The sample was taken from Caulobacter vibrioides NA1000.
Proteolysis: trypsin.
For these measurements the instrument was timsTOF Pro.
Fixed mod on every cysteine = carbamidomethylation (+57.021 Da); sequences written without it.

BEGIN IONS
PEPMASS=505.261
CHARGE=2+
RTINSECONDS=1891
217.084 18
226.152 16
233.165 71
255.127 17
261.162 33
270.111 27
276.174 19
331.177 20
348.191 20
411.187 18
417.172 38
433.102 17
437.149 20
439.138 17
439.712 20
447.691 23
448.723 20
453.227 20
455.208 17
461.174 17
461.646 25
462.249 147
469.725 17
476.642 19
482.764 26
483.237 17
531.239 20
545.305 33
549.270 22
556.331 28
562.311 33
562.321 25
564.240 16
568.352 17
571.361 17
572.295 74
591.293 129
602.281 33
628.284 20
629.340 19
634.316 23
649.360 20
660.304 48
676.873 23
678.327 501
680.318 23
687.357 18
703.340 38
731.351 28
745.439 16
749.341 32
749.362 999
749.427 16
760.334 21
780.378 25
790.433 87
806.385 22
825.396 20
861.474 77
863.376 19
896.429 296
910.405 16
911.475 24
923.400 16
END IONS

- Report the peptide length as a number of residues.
  It contains 9 residues.

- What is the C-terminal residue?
  Arginine, symbol R.

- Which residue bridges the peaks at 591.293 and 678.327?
  A difference of 87.034 is observed; it matches serine (S), residue mass 87.032.

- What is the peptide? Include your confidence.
  LFASEMVGR, probability 99%

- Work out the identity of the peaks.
  749.362 y7 | 678.327 y6 | 896.429 y8 | 462.249 y4 | 591.293 y5 | 233.165 a2 | 660.304 y6-H2O | 261.162 b2 | 731.351 y7-H2O | 439.712 y8-H2O^2 | 448.723 y8^2 | 217.084 int. SE

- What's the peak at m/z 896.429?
  Ion: y8. m/z: 896.429. Corresponds to the last 8 residues (FASEMVGR), charge 1+.